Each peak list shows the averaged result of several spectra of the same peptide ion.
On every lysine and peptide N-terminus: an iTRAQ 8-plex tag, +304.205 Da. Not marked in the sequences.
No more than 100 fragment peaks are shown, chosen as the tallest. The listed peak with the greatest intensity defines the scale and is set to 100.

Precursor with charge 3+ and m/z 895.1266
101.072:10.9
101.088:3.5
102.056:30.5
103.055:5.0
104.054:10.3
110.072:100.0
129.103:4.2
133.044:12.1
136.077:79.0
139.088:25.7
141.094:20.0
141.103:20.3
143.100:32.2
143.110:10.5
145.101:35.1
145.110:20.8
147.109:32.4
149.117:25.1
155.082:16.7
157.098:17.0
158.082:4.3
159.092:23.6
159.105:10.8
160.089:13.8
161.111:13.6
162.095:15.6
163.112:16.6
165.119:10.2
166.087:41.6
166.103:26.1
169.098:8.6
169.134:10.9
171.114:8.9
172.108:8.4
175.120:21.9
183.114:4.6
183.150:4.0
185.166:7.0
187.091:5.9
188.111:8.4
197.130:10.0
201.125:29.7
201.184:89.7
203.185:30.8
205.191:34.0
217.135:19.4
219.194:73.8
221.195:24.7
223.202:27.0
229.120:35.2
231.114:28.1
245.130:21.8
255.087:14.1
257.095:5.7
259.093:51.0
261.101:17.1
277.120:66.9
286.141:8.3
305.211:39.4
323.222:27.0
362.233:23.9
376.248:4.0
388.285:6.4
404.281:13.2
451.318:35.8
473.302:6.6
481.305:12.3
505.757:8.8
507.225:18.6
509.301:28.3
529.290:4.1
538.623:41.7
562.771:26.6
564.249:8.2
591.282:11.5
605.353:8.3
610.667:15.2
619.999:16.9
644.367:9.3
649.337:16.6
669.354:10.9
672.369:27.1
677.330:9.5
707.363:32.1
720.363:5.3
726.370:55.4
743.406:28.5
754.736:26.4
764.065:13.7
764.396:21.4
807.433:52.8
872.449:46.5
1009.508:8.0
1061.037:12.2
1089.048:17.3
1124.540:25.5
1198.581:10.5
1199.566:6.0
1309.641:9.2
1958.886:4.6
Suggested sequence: GFYAEHDGKPFFDGLVEF (99%)
Monoisotopic mass: 2682.3580 Da
Explained intensity: 34%
Bonds covered: 11 of 17
From protein: Nucleoside diphosphate kinase (ndk, P0A763)
Annotation: 166.087 y1 +F, 362.233 b1 +G, 509.301 b2 +F, 672.369 b3 +Y, 743.406 b4 +A, 872.449 b5 +E, 1009.508 b6 +H, 1124.540 b7 +D, 562.771 b7++, 591.282 b8++ +G, 807.433 b9++ +K, 1089.048 b14++, 277.120 y2-H2O, 481.305 a2, 644.367 a3, 286.141 int. DGL, 507.225 int. PFFD, 564.249 int. PFFDG, 605.353 int. DGK, 677.330 int. PFFDGL, 102.056 E immonium, 110.072 H immonium, 136.077 Y immonium, 305.211 whole tag

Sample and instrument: The biological source of the sample is Escherichia coli. Method used for fragmentation: HCD.